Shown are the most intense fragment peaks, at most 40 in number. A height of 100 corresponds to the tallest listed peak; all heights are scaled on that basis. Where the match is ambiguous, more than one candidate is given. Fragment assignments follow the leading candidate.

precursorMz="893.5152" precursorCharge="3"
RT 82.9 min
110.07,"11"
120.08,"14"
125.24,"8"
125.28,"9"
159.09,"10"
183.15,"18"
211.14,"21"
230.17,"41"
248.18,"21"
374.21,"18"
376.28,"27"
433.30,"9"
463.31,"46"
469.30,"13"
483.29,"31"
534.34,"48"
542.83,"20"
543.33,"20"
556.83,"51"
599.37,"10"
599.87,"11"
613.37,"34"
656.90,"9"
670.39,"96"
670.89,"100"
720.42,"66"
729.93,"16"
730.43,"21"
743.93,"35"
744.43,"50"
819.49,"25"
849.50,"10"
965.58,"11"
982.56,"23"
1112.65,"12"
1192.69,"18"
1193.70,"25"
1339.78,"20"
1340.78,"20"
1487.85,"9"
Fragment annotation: {"b7 2+ iso1": 670.89, "b7 2+": 670.39, "y4": 720.42, "b5 2+": 556.83, "b8 2+ iso1": 744.43, "y3": 534.34, "y2": 463.31, "intact tag": 230.17, "b8 2+": 743.93, "b6 2+": 613.37, "b4 2+": 483.29, "y1": 376.28, "y5": 819.49, "y8 iso1": 1193.70, "y6": 982.56, "int. PI": 211.14, "b7 iso1": 1340.78, "b7": 1339.78, "y8": 1192.69, "int. PIY": 374.21, "int. PI-CO": 183.15, "immonium F": 120.08, "b5": 1112.65, "b4": 965.58, "immonium W": 159.09}
Best candidate: [+229.1629]-K[+229.1629]YSQFINFPIYVWASK[+229.1629] (confidence 99%)
Chemical formula: C123[13C]12H199N24[15N]3O29 | Error: -0.1 ppm | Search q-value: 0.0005 | Protein match: Endoplasmin-like (LOC115550943, A0A8C5C777) | Organism: Gadus morhua | Neutral mass: 2677.524 Da | Order not shown by the fragments: K1-Q4, P9-I10

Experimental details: The sample was sourced from Gadus morhua. Sample details: material: liver. Digestion enzyme: trypsin. These are HCD spectra acquired on Q Exactive.